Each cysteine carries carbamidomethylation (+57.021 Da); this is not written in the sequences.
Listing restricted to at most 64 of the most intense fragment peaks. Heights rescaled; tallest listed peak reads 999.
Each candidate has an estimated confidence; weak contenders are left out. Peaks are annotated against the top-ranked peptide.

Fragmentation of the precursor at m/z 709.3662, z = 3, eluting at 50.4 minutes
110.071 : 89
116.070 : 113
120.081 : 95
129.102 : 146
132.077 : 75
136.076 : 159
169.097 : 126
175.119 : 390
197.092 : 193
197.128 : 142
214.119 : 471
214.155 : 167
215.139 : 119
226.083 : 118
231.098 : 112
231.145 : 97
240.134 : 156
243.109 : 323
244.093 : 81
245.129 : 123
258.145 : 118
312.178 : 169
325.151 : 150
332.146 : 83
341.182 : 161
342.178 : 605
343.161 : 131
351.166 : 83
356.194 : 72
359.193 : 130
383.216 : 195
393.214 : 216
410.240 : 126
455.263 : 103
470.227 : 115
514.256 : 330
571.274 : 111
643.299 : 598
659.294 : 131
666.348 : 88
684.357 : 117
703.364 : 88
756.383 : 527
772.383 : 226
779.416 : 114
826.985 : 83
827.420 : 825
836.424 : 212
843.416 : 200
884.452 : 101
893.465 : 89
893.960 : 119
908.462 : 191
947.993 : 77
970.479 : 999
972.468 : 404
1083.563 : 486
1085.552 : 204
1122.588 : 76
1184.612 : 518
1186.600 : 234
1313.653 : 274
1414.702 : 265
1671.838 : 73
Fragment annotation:
* 175.119 = y_1
* 312.178 = y_2
* 383.216 = y_3
* 514.256 = y_4
* 643.299 = y_5
* 756.383 = y_6
* 827.420 = y_7
* 970.479 = y_8
* 1083.563 = y_9
* 1184.612 = y_10
* 1313.653 = y_11
* 1414.702 = y_12
* 1671.838 = y_15
* 836.424 = y_15^2
* 214.119 = b_2
* 342.178 = b_3
* 455.263 = b_4
* 884.452 = y_16-17^2
* 947.993 = y_17-18^2
* 197.092 = b_2-17
* 325.151 = b_3-17
* 703.364 = p-18^3
* 197.128 = int LT-18
* 215.139 = int LT
* 231.098 = int TE
* 240.134 = int IGS-18
* 243.109 = int NQ
* 258.145 = int IGS
* 332.146 = int TET
* 356.194 = int NQI
* 359.193 = int GSLT
* 110.071 = H immonium
Candidate: VNQIGSLTETLE(+14.02)AIEMAHR (90%)
Error: -3.3 ppm
Bonds covered: 15 of 18
Organism: Prevotella intermedia
Stretches of unproven order: V1-N2, G5-L7

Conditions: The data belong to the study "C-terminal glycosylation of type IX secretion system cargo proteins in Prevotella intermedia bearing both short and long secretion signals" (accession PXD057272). Species sampled: Prevotella intermedia ATCC 25611 = DSM 20706. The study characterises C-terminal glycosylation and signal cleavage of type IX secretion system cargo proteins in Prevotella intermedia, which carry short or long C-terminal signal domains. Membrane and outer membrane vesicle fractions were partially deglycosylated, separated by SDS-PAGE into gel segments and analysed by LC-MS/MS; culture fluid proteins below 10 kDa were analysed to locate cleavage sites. Digestion protease: trypsin. The experiment used Orbitrap Fusion Lumos as its mass spectrometer.